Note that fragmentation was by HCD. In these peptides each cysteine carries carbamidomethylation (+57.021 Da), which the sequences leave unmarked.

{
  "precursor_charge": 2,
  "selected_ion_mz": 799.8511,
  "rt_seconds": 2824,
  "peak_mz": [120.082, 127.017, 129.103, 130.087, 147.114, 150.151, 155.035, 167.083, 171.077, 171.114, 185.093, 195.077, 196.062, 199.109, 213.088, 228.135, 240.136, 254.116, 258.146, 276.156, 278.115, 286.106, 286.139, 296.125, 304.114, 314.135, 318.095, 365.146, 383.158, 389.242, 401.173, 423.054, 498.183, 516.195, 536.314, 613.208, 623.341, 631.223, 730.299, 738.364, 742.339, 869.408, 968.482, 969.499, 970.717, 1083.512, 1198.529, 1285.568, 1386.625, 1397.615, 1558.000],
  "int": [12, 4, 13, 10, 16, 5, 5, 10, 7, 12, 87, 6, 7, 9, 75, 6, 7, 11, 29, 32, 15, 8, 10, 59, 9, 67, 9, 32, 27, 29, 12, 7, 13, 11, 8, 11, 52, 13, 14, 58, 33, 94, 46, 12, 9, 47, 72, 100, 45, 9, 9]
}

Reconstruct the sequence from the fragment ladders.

Precursor neutral mass is 1597.688 Da (m/z 799.8511, charge state 2+).

Beginning at water plus a proton (19.018), read the y ions from the C-terminus:
y1 147.114: +128.096 = K
y2 276.156: +129.042 = E
y3 389.242: +113.086 = L/I
y4 536.314: +147.072 = F
y5 623.341: +87.027 = S
y6 738.364: +115.023 = D
y7 869.408: +131.044 = M
y8 968.482: +99.074 = V
y9 1083.512: +115.030 = D
y10 1198.529: +115.017 = D
y11 1285.568: +87.039 = S
y12 1386.625: +101.057 = T
From the end of the y ladder to the whole peptide (MH+): 212.07 = a gap (could be D + P, in either order)

b ladder as read from the N-terminus, with a proton (1.007) as the base:
b2 213.088: +212.081 = a gap (could be D + P, in either order)
b3 314.135: +101.047 = T
b4 401.173: +87.038 = S
b5 516.195: +115.022 = D
b6 631.223: +115.028 = D
b7 730.299: +99.076 = V

So far the sequence reads [212.081]TSDDVMDSFLEK, with masses in place of the unread parts. L is written for L/I.

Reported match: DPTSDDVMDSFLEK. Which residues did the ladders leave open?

212.081 = DP (calculated 212.080)
Calculated mass 1597.682 Da; observed 1597.688 Da.

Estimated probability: 99%
Peak identities: immonium F = 120.082; y1-H2O = 129.103; y1-NH3 = 130.087; y1 = 147.114; internal-PT-CO = 171.114; a2 = 185.093; b2-H2O = 195.077; internal-PT = 199.109; b2 = 213.088; y2-H2O = 258.146; y2 = 276.156; internal-TSD-H2O = 286.106; a3 = 286.139; b3-H2O = 296.125; internal-TSD = 304.114; b3 = 314.135; internal-SDD = 318.095; b4-H2O = 383.158; y3 = 389.242; b4 = 401.173; b5-H2O = 498.183; b5 = 516.195; y4 = 536.314; b6-H2O = 613.208; y5 = 623.341; b6 = 631.223; b7 = 730.299; y6 = 738.364; y13++ = 742.339; y7 = 869.408; y8 = 968.482; y9 = 1083.512; y10 = 1198.529; y11 = 1285.568; y12 = 1386.625